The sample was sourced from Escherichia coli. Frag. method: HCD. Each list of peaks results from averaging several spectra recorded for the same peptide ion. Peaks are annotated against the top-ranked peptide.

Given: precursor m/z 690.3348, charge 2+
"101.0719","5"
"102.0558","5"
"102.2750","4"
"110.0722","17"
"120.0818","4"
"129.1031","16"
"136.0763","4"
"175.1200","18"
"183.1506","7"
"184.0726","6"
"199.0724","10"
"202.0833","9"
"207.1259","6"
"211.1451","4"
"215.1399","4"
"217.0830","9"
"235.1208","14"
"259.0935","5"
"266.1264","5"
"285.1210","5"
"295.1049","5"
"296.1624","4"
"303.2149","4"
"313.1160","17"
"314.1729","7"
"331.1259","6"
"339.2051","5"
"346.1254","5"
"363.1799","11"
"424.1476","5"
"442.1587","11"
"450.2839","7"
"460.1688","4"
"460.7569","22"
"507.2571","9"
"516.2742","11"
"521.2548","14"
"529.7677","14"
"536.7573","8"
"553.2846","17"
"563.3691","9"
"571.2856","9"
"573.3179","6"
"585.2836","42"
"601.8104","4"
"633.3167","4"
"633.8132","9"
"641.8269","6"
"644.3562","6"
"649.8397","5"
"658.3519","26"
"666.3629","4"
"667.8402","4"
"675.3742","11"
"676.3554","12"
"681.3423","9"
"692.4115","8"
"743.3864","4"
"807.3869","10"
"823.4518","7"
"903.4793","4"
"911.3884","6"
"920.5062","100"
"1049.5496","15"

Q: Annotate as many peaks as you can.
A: 175.1200: y_1; 303.2149: y_2; 450.2839: y_3; 563.3691: y_4; 692.4115: y_5; 823.4518: y_6; 920.5062: y_7; 460.7569: y_7++; 1049.5496: y_8; 633.3167: y_10++; 202.0833: b_3; 331.1259: b_4; 460.1688: b_5; 903.4793: y_7-NH3; 516.2742: y_8-H2O++; 184.0726: b_3-H2O; 313.1160: b_4-H2O; 442.1587: b_5-H2O; 199.0724: int(SE-H2O); 217.0830: int(SE); 259.0935: int(EE); 346.1254: int(SEE); 102.0558: imm(E); 120.0818: imm(F)

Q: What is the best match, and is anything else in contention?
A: GGSEEPMELFKR (confident, 99%)

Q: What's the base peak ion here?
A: That peak, m/z 920.5062, is y_7: the last 7 residues (PMELFKR), charge 1+.

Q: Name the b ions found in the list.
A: b3, b4 and b5.

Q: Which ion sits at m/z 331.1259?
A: Identity of m/z 331.1259: b_4 - the first 4 residues (GGSE), charge 1+.

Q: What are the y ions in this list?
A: y1, y2, y3, y4, y5, y6, y7, y8 and y10.